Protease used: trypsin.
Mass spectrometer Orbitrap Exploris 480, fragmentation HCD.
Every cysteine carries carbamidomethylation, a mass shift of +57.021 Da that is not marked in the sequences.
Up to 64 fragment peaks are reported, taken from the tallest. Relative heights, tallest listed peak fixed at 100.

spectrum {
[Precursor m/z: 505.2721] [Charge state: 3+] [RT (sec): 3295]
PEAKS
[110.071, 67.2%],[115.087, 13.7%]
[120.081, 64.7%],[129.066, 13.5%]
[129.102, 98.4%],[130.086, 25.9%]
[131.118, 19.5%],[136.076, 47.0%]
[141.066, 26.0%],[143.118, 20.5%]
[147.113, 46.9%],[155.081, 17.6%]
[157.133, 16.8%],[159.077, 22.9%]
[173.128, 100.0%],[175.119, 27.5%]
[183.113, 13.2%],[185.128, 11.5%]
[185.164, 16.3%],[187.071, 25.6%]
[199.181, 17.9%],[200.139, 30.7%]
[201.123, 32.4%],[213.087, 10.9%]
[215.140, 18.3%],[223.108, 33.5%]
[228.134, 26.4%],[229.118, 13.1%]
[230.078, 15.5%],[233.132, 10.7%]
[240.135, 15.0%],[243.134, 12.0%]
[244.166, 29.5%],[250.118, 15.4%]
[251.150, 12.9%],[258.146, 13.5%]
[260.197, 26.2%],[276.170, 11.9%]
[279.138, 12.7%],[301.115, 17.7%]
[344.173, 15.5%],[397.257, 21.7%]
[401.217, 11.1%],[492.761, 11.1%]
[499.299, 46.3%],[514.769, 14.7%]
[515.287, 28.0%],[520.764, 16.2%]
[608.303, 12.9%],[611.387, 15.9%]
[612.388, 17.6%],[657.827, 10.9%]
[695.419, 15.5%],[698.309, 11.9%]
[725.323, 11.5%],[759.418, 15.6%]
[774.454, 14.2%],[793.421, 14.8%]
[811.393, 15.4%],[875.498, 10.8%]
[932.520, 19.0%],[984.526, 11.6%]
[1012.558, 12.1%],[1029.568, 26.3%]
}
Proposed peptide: ADNLAPGTYTIHLK (0.99)
Modified residues: none; Calculated monoisotopic mass: 1512.7936 Da; Precursor error: +0.5 ppm; Matched intensity: 35%; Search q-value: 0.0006
Peak annotations:
110.071: immonium H
129.102: y1-H2O
130.086: y1-NH3
136.076: immonium Y
147.113: y1
159.077: a2
187.071: b2
260.197: y2
301.115: b3
397.257: y3
515.287: y9++
611.387: y5
774.454: y6
875.498: y7
932.520: y8
1029.568: y9